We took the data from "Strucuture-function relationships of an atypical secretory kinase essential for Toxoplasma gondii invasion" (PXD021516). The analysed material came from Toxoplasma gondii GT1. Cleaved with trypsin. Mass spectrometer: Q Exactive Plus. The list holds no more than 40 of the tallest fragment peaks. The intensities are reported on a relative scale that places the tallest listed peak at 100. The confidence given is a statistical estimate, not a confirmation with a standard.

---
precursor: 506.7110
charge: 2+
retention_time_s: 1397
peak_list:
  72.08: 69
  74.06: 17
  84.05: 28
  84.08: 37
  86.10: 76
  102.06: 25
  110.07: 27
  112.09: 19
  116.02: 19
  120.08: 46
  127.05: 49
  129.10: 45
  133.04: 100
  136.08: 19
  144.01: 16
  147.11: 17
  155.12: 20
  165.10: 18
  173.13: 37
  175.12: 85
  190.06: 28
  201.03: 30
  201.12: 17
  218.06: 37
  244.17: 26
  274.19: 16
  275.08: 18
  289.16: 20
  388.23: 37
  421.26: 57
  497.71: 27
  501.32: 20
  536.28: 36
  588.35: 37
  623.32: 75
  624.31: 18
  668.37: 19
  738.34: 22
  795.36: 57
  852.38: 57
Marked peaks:
V immonium 72.08
R-NH3 immonium 112.09
F immonium 120.08
a1+ 133.04
y1+ 175.12
a2+ 190.06
b2+ 218.06
y2+ 274.19
b3+ 275.08
y3+ 421.26
prec-H2O++ 497.71
y4+ 536.28
y5+ 623.32
y6+ 738.34
y7+ 795.36
y8+ 852.38
Proposed peptides: {"C[Carbamidomethyl]GGDSDFVR": 0.99}
Modified residues: carbamidomethylation on C1
Chemical formula: C40H61N13O16S
Error: -0.5 ppm
Intensity explained: 53%
Backbone bonds with an ion: 8 of 8
Protein match: Ubiquitin interaction motif family protein (TGGT1_223960, A0A125YXU7)
Protein positions: 81-89
Measured neutral mass: 1011.407 Da
Order not fixed by the main ion series: none